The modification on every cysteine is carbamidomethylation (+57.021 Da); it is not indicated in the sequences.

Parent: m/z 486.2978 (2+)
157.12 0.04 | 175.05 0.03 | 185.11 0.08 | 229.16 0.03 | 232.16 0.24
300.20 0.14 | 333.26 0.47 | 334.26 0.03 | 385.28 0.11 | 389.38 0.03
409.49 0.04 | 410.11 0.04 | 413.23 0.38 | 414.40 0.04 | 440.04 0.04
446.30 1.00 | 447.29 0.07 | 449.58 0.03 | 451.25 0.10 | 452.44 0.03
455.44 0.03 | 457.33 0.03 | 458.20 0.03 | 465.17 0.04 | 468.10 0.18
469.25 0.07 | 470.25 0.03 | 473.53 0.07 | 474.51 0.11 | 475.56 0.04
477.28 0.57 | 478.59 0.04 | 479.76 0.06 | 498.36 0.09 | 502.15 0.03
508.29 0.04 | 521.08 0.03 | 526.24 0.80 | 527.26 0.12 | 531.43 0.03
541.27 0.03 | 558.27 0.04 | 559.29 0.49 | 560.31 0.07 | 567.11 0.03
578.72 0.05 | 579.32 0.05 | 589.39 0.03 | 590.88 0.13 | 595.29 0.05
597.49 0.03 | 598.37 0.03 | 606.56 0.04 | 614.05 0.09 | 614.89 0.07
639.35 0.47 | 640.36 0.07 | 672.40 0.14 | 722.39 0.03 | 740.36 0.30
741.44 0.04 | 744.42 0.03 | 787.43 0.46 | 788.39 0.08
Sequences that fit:
- ALDLILTGR, very high
PTMs: none; Chemical formula: C43H78N12O13; Calculated monoisotopic mass: 970.5811 Da; Error: -0.1 ppm; Intensity explained: 77%; Bond coverage: 8 of 8; Observed mass: 970.581 Da
Explained peaks: 175.05 y1, 185.11 b2, 232.16 y2, 300.20 b3, 333.26 y3, 385.28 y7-H2O++ or a4, 413.23 b4, 414.40 b4 isotope, 446.30 y4, 447.29 y4 isotope, 451.25 y8++, 477.28 precursor-H2O++, 508.29 b5-H2O, 526.24 b5, 527.26 b5 isotope, 541.27 y5-H2O, 559.29 y5, 560.31 y5 isotope, 639.35 b6, 640.36 b6 isotope, 672.40 y6, 722.39 b7-H2O, 740.36 b7, 741.44 b7 isotope, 787.43 y7, 788.39 y7 isotope

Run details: The sample under study is from Magallana gigas. Sample conditions: material: gill mitochondria; extract: phosphoprotein-enriched mitochondrial proteins. Proteins were subjected to digestion with trypsin. MS2 resolution: low (0.5 m/z tolerance).